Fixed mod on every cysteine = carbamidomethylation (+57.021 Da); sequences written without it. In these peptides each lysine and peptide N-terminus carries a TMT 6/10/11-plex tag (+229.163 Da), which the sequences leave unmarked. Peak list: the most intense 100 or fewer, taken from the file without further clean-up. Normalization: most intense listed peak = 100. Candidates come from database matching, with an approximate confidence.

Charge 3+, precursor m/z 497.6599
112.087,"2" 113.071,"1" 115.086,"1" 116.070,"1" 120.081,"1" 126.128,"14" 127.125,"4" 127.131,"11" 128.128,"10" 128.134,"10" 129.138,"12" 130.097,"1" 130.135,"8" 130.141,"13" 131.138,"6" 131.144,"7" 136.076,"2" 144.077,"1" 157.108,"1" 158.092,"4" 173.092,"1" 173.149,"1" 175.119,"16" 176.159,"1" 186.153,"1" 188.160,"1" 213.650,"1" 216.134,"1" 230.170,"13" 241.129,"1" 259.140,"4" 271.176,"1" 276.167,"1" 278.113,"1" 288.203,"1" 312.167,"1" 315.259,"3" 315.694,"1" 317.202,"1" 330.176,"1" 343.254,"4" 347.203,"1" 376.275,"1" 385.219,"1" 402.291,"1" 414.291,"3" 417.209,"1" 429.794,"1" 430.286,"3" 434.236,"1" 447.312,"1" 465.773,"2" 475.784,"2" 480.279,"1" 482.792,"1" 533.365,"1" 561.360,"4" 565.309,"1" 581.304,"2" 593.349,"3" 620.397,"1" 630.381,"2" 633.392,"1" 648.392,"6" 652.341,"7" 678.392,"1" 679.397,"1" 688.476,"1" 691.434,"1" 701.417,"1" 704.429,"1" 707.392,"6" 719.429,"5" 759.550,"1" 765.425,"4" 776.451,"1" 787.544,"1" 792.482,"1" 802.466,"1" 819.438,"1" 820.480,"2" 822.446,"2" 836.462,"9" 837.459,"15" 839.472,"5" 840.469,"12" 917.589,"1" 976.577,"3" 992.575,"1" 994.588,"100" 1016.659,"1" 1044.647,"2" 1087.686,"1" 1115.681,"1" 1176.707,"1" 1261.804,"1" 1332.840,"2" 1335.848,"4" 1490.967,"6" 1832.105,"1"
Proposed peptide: TKVAWAK - very likely
Intensity explained: 32% | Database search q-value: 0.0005 | From protein: Mitogen-activated protein kinase 3 (MAPK3, P27361) | Taxon: Homo sapiens
Ion assignments: 376.28 (y1), 447.31 (y2), 633.39 (y3), 317.20 (y3²⁺), 704.43 (y4), 688.48 (b2), 787.54 (b3), 429.79 (b4²⁺), 1044.65 (b5), 1115.68 (b6), 430.29 (y2-NH3), 759.55 (a3), 1016.66 (a5), 1490.97 (precursor), 230.17 (intact tag), 126.13 (reporter ion), 127.13 (reporter ion), 127.13 (reporter ion), 128.13 (reporter ion), 128.13 (reporter ion), 129.14 (reporter ion), 130.14 (reporter ion), 130.14 (reporter ion), 131.14 (reporter ion), 131.14 (reporter ion)

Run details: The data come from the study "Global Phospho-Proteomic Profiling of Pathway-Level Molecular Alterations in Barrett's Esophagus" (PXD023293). The sample originates from Homo sapiens. Sample conditions: material: esophageal biopsy; multiplexed: Barrett's esophagus, paired adjacent normal and non-Barrett's control biopsies. Peptides were generated by digestion with trypsin. Instrument | Q Exactive HF-X. Charge deconvolution was applied to those fragments whose charge was readable.